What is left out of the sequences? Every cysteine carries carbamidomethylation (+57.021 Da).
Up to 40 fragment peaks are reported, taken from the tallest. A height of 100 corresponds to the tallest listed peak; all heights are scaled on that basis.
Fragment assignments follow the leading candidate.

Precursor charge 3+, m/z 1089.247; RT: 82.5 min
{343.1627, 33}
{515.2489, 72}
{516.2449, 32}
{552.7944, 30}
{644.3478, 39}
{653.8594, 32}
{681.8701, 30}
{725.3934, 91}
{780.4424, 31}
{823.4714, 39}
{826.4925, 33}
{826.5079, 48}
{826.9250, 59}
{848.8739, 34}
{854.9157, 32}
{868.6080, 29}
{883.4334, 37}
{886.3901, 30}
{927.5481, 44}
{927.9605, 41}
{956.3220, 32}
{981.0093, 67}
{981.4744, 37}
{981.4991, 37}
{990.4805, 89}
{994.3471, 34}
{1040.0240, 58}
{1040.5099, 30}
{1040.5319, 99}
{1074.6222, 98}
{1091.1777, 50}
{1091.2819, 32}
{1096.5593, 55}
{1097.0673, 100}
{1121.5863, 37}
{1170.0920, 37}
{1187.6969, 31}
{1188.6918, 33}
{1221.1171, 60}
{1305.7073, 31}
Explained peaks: y7 at 826.5079, y8 +T at 927.5481, y9 +F at 1074.6222, y10 +I at 1187.6969, y19++ at 981.0093, b5 at 515.2489, b7 +PL at 725.3934, b11 at 1121.5863, b13 +LA at 1305.7073, b14++ +G at 681.8701, b21++ at 990.4805, b22++ +V at 1040.0240, b23++ +I at 1096.5593, b24++ +F at 1170.0920, b11-NH3++ at 552.7944, b13-H2O++ at 644.3478, b21-H2O++ at 981.4744, b22++ isotope at 1040.5319, b23++ isotope at 1097.0673, y10 isotope at 1188.6918
Putative peptide: RDGSVPLPAEVLAGGCAGGSQVIFTNPLE[Methyl]IVK (35%)

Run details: The sample was prepared from Homo sapiens. Proteomic and phosphoproteomic profiling of esophagogastric junction adenocarcinoma tumors and paired normal adjacent tissues from patients. The design supports tumor versus normal adjacent tissue comparisons and comparison of proteomic subtypes among tumors. Recorded for this sample: material: esophagogastric junction tissue. Digestion of the proteins employed trypsin. Spectrometer: autoflex.